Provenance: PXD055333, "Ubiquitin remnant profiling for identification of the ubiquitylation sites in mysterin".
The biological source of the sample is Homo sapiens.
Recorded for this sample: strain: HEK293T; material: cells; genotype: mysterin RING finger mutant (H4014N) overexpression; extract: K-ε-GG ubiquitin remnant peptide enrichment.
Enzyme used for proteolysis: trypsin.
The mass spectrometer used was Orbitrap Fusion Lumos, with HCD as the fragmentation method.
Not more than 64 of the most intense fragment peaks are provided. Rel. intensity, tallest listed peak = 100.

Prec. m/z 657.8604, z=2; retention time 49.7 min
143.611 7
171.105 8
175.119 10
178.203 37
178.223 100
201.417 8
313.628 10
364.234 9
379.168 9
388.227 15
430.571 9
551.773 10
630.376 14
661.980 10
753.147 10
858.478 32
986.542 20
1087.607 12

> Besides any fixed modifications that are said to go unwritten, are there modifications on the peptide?
Yes, record a diglycine remnant of ubiquitin on K8.

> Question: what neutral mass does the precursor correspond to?
1313.706 Da, calculated as (m/z − 1.00728) × 2.

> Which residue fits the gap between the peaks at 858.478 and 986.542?
The interval measures 128.064 and matches glutamine (Q), residue mass 128.059.

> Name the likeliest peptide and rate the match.
GGLTQDLK(+114.04)AAAR (confidence 99%)

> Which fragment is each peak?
[(175.119, "y1"), (388.227, "y4"), (630.376, "y5"), (858.478, "y7"), (986.542, "y8"), (1087.607, "y9")]

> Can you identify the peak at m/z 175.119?
m/z 175.119: y1, the last residue (R), charge 1+.